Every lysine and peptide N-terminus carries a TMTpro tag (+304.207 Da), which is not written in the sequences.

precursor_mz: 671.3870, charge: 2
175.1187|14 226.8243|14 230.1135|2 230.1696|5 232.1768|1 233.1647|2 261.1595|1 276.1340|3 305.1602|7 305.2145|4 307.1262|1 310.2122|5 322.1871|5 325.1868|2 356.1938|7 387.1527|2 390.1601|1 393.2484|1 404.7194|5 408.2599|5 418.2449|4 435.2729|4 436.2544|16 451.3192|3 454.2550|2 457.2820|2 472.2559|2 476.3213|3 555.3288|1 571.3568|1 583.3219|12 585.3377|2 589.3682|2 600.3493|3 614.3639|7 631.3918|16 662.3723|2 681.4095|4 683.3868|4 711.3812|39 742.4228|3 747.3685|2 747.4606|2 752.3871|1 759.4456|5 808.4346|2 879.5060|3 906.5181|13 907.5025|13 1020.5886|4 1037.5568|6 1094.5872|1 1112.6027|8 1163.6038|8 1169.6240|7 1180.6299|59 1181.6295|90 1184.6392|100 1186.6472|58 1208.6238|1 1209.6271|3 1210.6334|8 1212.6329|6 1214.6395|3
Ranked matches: {"MFQPVIFR": "near certain"}
Error: -0.4 ppm
Intensity explained: 31%
Taxon: Bdellovibrio bacteriovorus
Fragment ions:
175.1187|14 [y1] 226.8243|14 [n/a] 230.1135|2 [n/a] 230.1696|5 [n/a] 232.1768|1 [n/a] 233.1647|2 [n/a] 261.1595|1 [n/a] 276.1340|3 [n/a] 305.1602|7 [y2-NH3] 305.2145|4 [cleaved tag] 307.1262|1 [n/a] 310.2122|5 [int. PVI] 322.1871|5 [y2] 325.1868|2 [int. QPV] 356.1938|7 [n/a] 387.1527|2 [n/a] 390.1601|1 [n/a] 393.2484|1 [n/a] 404.7194|5 [n/a] 408.2599|5 [a1] 418.2449|4 [y3-NH3] 435.2729|4 [y3] 436.2544|16 [b1] 451.3192|3 [n/a] 454.2550|2 [n/a] 457.2820|2 [int. PVIF] 472.2559|2 [int. FQPV] 476.3213|3 [n/a] 555.3288|1 [a2] 571.3568|1 [n/a] 583.3219|12 [b2] 585.3377|2 [n/a] 589.3682|2 [n/a] 600.3493|3 [n/a] 614.3639|7 [y5-NH3] 631.3918|16 [y5] 662.3723|2 [n/a] 681.4095|4 [n/a] 683.3868|4 [a3] 711.3812|39 [b3] 742.4228|3 [y6-NH3] 747.3685|2 [n/a] 747.4606|2 [n/a] 752.3871|1 [n/a] 759.4456|5 [y6] 808.4346|2 [b4] 879.5060|3 [a5] 906.5181|13 [y7] 907.5025|13 [b5] 1020.5886|4 [b6] 1037.5568|6 [n/a] 1094.5872|1 [n/a] 1112.6027|8 [n/a] 1163.6038|8 [n/a] 1169.6240|7 [n/a] 1180.6299|59 [n/a] 1181.6295|90 [n/a] 1184.6392|100 [n/a] 1186.6472|58 [n/a] 1208.6238|1 [n/a] 1209.6271|3 [n/a] 1210.6334|8 [n/a] 1212.6329|6 [n/a] 1214.6395|3 [n/a]

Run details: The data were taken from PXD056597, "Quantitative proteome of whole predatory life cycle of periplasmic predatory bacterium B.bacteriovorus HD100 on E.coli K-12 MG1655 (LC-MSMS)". The sample was taken from Bdellovibrio bacteriovorus HD100. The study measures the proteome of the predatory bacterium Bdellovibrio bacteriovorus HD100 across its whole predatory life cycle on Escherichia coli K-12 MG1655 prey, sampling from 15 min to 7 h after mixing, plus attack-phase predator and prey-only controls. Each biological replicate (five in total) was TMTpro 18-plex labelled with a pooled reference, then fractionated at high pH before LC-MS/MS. Conditions of this sample: strain: HD100 and K-12 MG1655; material: cell pellet; genotype: wild type; medium: Ca/HEPES buffer. Proteolytic enzyme: trypsin. These spectra were measured on Orbitrap Fusion Lumos.